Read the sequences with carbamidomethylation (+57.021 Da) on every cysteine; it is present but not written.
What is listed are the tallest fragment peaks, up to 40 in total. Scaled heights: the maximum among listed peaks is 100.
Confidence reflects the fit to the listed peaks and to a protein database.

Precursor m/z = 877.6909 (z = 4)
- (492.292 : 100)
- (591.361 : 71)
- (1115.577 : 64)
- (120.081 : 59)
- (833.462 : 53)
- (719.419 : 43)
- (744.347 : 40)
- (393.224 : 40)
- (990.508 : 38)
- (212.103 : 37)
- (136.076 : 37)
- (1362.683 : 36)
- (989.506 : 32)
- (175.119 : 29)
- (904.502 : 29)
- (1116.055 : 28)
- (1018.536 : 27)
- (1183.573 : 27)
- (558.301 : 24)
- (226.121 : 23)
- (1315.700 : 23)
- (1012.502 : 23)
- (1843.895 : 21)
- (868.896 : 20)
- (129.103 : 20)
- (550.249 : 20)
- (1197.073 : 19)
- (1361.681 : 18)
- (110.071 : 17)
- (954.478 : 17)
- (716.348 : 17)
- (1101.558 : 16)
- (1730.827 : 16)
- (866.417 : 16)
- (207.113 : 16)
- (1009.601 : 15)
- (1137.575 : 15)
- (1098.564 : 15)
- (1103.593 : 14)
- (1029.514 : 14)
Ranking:
1. FSQMLHPIFEEASNVIKEEYPNANQVVFAR (90%)
Calculated monoisotopic mass: 3506.7293 Da; Precursor mass error: +1.5 ppm; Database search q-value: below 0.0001; Source protein: Endoplasmic reticulum resident protein 44 (ERP44, Q3T0L2); Precursor neutral mass: 3506.734 Da; Order not shown by the fragments: F1-H6, P7-I8, E10-V15, K17-Y20, F28-A29
Peak labels: 175.119 y1 | 393.224 y3 | 492.292 y4 | 591.361 y5 | 719.419 y6 | 833.462 y7 | 904.502 y8 | 1018.536 y9 | 558.301 y10(2+) | 744.347 b6 | 954.478 b8 | 1101.558 b9 | 1730.827 b15 | 1843.895 b16 | 1197.073 b20(2+) | 1098.564 y10-17 | 207.113 a2 | 212.103 int PN | 550.249 int KEEY | 110.071 imm. H | 120.081 imm. F | 136.076 imm. Y

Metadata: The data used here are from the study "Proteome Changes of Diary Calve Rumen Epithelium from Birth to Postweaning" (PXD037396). Sample organism: Bos taurus. Experimental condition: strain: Holstein; material: rumen epithelium. Protease: trypsin. The instrument in this experiment was Q Exactive HF; ions were fragmented by HCD.